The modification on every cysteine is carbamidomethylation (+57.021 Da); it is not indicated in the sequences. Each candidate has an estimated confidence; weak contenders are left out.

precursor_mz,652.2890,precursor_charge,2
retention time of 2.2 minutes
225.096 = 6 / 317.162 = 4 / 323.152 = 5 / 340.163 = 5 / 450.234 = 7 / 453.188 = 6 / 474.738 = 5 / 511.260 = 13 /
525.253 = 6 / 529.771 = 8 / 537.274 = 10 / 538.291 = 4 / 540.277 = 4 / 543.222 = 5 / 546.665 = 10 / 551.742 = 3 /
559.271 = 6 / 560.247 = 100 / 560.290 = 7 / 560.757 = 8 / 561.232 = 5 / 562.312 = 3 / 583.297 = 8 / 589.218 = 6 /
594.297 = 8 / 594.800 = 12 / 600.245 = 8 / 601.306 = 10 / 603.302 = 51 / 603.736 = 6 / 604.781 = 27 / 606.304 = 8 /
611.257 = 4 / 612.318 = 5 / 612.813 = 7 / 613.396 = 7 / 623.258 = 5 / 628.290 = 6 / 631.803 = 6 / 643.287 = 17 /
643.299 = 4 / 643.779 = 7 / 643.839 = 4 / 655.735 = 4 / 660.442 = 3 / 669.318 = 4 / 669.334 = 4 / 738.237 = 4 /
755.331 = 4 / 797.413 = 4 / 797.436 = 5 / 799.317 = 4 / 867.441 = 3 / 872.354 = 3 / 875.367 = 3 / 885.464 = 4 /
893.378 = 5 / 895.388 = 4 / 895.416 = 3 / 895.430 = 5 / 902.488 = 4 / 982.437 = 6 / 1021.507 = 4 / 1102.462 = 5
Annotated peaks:
y7: 895.416
y8: 982.437
y9^2: 560.247
b5: 537.274
b8: 872.354
y6-98: 669.334
y7-98: 797.436
y9-98: 1021.507
y9-17: 1102.462
y9-98^2: 511.260
y9-17^2: 551.742
b6-98: 606.304
p-98^2: 603.302
p-18^2: 643.287
p-17^2: 643.779
int. HS: 225.096
Peptide candidates:
#1 SPHSKS(ph)PAEQR, 99%
Modified residues: phosphorylation on S6; Matched intensity: 46%; Bond coverage: 5 of 10; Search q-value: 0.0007; Species: Homo sapiens; Neutral mass: 1302.563 Da; Stretches of unproven order: S1-P2, S6-A8, E9-R11

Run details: organism=Homo sapiens. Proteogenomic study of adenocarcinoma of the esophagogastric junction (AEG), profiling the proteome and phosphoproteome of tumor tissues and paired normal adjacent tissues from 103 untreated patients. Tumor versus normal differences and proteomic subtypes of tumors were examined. The peptides come from proteins digested with trypsin. Acquired on autoflex.